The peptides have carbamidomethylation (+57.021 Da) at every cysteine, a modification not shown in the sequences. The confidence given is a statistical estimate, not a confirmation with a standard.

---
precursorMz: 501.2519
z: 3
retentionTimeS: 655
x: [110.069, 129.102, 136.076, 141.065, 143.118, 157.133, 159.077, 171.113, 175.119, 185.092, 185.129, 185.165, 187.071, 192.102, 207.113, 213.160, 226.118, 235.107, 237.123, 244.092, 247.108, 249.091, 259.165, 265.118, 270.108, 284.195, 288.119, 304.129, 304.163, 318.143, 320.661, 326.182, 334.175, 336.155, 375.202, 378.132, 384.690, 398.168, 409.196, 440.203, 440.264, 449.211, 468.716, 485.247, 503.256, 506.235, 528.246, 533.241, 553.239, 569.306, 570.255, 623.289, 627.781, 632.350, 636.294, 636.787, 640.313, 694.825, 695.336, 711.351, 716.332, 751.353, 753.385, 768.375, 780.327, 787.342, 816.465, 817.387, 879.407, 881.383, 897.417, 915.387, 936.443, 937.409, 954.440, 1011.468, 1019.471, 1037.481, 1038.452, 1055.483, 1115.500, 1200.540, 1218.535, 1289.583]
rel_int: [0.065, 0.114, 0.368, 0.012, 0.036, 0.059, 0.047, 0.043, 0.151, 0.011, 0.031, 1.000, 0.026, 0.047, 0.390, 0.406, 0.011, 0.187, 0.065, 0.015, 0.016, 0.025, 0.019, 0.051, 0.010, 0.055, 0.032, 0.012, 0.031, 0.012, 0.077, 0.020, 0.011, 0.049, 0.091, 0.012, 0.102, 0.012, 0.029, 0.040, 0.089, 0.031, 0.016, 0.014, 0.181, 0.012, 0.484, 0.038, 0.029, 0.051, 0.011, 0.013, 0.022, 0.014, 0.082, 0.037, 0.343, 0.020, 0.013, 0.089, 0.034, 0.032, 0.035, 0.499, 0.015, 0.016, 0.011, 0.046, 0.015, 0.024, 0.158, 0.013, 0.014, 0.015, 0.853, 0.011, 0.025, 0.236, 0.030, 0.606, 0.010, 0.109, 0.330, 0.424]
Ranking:
1. IVAYTGEGAHQAQ(deam)R (confidence 98%)
Modified residues: deamidation on Q13
Molecular formula: C64H100N20O22
Theoretical neutral mass: 1500.7321 Da
Source protein: Alanine--tRNA ligase (ALA1, A0A8S8ZG11)
Species: Sordaria macrospora
Order not shown by the fragments: none
What each peak is: 175.119 [y1]; 304.163 [y2]; 375.202 [y3]; 503.256 [y4]; 640.313 [y5]; 320.661 [y5++]; 711.351 [y6]; 768.375 [y7]; 384.690 [y7++]; 897.417 [y8]; 449.211 [y8++]; 954.440 [y9]; 1055.483 [y10]; 528.246 [y10++]; 1289.583 [y12]; 694.825 [y13++]; 213.160 [b2]; 284.195 [b3]; 485.247 [y4-H2O]; 623.289 [y5-NH3]; 751.353 [y7-NH3]; 879.407 [y8-H2O]; 440.203 [y8-H2O++]; 937.409 [y9-NH3]; 468.716 [y9-H2O++]; 1037.481 [y10-H2O]; 1038.452 [y10-NH3]; 1200.540 [y11-H2O]; 636.294 [y12-H2O++]; 636.787 [y12-NH3++]; 185.165 [a2]; 141.065 [internal TG-H2O]; 143.118 [internal VA-CO]; 159.077 [internal TG]; 171.113 [internal VA]; 187.071 [internal GE]; 207.113 [internal AY-CO]; 235.107 [internal AY]; 237.123 [internal YT-CO]; 244.092 [internal GEG]; 247.108 [internal YT-H2O]; 265.118 [internal YT]; 270.108 [internal TGE-H2O]; 288.119 [internal TGE]; 318.143 [internal AYT-H2O]; 334.175 [internal VAY]; 336.155 [internal AYT]; 110.069 [Imm-H]; 136.076 [Imm-Y]

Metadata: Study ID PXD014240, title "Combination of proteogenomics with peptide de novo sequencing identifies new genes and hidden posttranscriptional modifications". Organism(s): Sordaria macrospora. Recorded for this sample: strain: R19027 (wild type); genotype: wild type; genome: PRJNA391581; material: mycelium; time: 7 days; medium: BMM liquid medium; method: trypsin digestion, pH 8. Protein digestion was performed with trypsin.